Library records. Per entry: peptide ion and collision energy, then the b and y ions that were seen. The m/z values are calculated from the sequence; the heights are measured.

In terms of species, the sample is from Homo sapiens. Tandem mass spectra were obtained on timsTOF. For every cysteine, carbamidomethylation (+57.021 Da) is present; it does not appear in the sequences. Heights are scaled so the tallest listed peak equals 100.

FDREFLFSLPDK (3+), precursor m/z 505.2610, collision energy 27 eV
• 262.140:89 "y2"
• 359.193:100 "y3"
• 472.277:44 "y4"
• 548.246:45 "b4"
• 559.309:82 "y5"
• 683.854:84 "y11++"
• 695.315:30 "b5"
• 706.377:63 "y6"
• 808.399:40 "b6"
• 955.467:21 "b7"
• 1042.499:39 "b8"

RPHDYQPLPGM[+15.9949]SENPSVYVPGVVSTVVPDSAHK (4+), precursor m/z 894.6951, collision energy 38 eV
• 254.161:20 "b2"
• 399.188:61 "b6++"
• 447.714:85 "b7++"
• 504.257:80 "b8++"
• 520.772:65 "y10++"
• 570.306:94 "y11++"
• 619.841:55 "y12++"
• 654.321:63 "y6"
• 654.811:62 "b11++"
• 696.878:64 "y14++"
• 698.327:56 "b12++"
• 753.389:100 "y7"
• 797.369:39 "b6"
• 819.870:54 "b14++"
• 852.457:43 "y8"
• 868.396:33 "b15++"
• 877.478:33 "y17++"
• 894.422:82 "b7"
• 911.912:52 "b16++"
• 953.505:83 "y9"
• 961.447:45 "b17++"
• 969.520:59 "y19++"
• 1007.506:53 "b8"
• 1026.542:59 "y20++"
• 1040.537:39 "y10"
• 1042.978:43 "b18++"
• 1091.063:80 "y21++"
• 1092.513:80 "b19++"
• 1134.579:54 "y22++"
• 1139.605:30 "y11"
• 1169.550:97 "b21++"
• 1208.097:80 "y23++"
• 1219.084:32 "b22++"
• 1268.618:66 "b23++"
• 1285.134:56 "y25++"
• 1312.134:35 "b24++"
• 1362.658:49 "b25++"
• 1392.748:35 "y14"

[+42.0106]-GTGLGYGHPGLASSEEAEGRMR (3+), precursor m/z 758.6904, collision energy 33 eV
• 393.182:26 "b8++"
• 489.227:51 "y8++"
• 648.325:75 "y5"
• 696.830:81 "y13++"
• 719.362:57 "y6"
• 745.357:52 "y14++"
• 778.355:45 "b16++"
• 842.397:76 "y16++"
• 923.929:100 "y17++"
• 939.432:76 "b10"
• 1037.492:64 "y20++"

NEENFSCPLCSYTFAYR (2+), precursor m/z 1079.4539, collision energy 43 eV
• 338.182:100 "y2"
• 373.135:82 "b3"
• 409.219:63 "y3"
• 487.178:20 "b4"
• 556.288:82 "y4"
• 634.247:81 "b5"
• 657.336:23 "y5"
• 721.279:48 "b6"
• 820.399:47 "y6"
• 881.309:57 "b7"
• 907.431:32 "y7"
• 1067.462:40 "y8"
• 1091.446:27 "b9"
• 1251.477:83 "b10"
• 1277.598:27 "y10"
• 1437.629:68 "y11"
• 1524.661:44 "y12"

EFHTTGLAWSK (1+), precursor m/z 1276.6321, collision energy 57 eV
• 491.261:69 "y4"
• 515.225:53 "b4"
• 661.367:53 "y6"
• 762.414:62 "y7"
• 786.378:74 "b7"
• 857.415:68 "b8"
• 1000.521:100 "y9"
• 1043.495:36 "b9"
• 1130.526:49 "b10"
• 1147.589:52 "y10"

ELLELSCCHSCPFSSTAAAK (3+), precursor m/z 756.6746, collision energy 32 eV
• 243.134:60 "b2"
• 289.187:55 "y3"
• 356.218:52 "b3"
• 360.224:35 "y4"
• 440.232:100 "y9++"
• 485.261:29 "b4"
• 548.304:41 "y6"
• 563.763:60 "y11++"
• 598.345:78 "b5"
• 632.293:63 "y12++"
• 635.336:34 "y7"
• 685.377:27 "b6"
• 695.283:56 "b11++"
• 712.308:62 "y13++"
• 782.404:41 "y8"
• 792.324:52 "y14++"
• 835.840:52 "y15++"
• 879.457:73 "y9"
• 892.382:29 "y16++"
• 956.903:90 "y17++"
• 1005.438:19 "b8"
• 1013.445:51 "y18++"
• 1039.488:20 "y10"
• 1126.520:34 "y11"
• 1229.529:30 "b10"
• 1389.560:34 "b11"

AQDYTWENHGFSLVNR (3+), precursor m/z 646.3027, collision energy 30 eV
• 315.130:100 "b3"
• 522.273:46 "y9++"
• 586.794:41 "y10++"
• 588.346:54 "y5"
• 679.834:53 "y11++"
• 730.357:59 "y12++"
• 735.415:83 "y6"
• 792.436:26 "y7"
• 811.889:80 "y13++"
• 869.403:91 "y14++"
• 929.495:27 "y8"

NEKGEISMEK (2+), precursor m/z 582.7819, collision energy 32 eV
• 244.093:38 "b2"
• 276.155:60 "y2"
• 407.196:80 "y3"
• 494.228:100 "y4"
• 558.252:60 "b5"
• 607.312:44 "y5"
• 758.368:58 "b7"
• 793.376:19 "y7"
• 921.471:92 "y8"
• 1050.514:50 "y9"